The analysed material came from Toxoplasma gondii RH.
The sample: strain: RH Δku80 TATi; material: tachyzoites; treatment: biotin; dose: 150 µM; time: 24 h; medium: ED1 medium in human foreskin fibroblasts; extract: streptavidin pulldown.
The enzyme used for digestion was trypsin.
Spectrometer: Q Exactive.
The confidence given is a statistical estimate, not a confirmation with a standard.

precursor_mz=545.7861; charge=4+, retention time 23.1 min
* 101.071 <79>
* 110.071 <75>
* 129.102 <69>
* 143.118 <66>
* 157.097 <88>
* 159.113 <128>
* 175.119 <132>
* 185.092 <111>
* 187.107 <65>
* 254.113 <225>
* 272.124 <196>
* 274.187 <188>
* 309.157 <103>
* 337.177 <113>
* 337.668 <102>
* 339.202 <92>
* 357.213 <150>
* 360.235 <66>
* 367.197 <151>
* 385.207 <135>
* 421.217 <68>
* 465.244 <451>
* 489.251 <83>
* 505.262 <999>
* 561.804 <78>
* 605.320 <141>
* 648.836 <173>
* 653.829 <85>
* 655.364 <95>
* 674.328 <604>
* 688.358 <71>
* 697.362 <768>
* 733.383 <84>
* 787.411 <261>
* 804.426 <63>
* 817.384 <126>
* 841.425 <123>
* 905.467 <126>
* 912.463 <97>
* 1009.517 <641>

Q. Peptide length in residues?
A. Residues: 21.

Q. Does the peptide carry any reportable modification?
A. Yes, it carries carbamidomethylation on C2.

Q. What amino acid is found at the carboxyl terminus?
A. Arginine (R)

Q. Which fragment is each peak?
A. 175.119 = y1; 360.235 = y3; 655.364 = y6; 841.425 = y8; 421.217 = y8 2+; 912.463 = y9; 1009.517 = y10; 505.262 = y10 2+; 337.177 = y10 3+; 561.804 = y11 2+; 605.320 = y12 2+; 648.836 = y13 2+; 697.362 = y14 2+; 465.244 = y14 3+; 489.251 = b4; 309.157 = b5 2+; 674.328 = b6; 337.668 = b6 2+; 787.411 = b7; 688.358 = y14-H2O 2+; 385.207 = b7-H2O 2+; 157.097 = int(PS-CO); 185.092 = int(PS); 254.113 = int(PSS-H2O); 272.124 = int(PSS); 339.202 = int(LPAG); 101.071 = imm(Q); 110.071 = imm(H)

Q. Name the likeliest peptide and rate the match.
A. KC[+57.0215]TVQGLPSSLPAGETGHGKR [99%]

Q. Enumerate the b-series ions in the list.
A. b4, b5, b6 and b7.

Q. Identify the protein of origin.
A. Uncharacterized protein (BN1205_062040, V4YRN2), residues 221 to 241.

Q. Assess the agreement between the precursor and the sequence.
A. Taking 545.7865 as the calculated m/z, the error equals -0.7 ppm.

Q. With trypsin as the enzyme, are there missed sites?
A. 2: after K1 and K20.